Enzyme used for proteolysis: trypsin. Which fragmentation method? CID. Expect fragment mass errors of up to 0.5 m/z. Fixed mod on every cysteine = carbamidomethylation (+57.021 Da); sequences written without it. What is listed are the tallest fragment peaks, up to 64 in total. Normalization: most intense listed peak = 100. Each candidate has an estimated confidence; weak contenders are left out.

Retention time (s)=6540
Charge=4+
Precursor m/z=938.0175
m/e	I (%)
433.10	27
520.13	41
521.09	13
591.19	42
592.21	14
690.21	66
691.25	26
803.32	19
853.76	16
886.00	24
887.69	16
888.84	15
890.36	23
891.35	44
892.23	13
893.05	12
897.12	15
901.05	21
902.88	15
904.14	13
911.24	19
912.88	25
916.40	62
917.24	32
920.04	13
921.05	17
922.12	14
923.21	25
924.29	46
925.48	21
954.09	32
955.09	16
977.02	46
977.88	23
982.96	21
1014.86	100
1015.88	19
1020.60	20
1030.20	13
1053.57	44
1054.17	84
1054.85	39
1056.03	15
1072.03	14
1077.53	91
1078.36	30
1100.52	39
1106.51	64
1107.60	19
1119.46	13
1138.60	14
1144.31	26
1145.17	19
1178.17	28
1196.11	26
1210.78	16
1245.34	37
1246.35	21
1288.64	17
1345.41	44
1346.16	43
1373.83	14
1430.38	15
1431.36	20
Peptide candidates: {"APSQLALFSVSDKTGLVEFARSLASLGLSLVASGGTAK": "probable"}
Modifications: none
Monoisotopic mass: 3748.0411 Da
Mass error: -0.1 ppm
Matched intensity: 37%
Measured neutral mass: 3748.041 Da
Stretches of unproven order: A1-A24, G34-T36, A37-K38
Interpreted peaks:
m/z 433.10: y5
m/z 520.13: y6
m/z 521.09: y6 iso1
m/z 591.19: y7
m/z 592.21: y7 iso1
m/z 690.21: y8
m/z 691.25: y8 iso1
m/z 803.32: y9
m/z 890.36: y10
m/z 916.40: b27+++
m/z 1053.57: b31+++
m/z 1077.53: b32+++
m/z 1106.51: b33+++
m/z 1178.17: b36+++
m/z 1245.34: b24++
m/z 1288.64: b25++
m/z 1345.41: b26++
m/z 1373.83: b27++
m/z 1430.38: b28++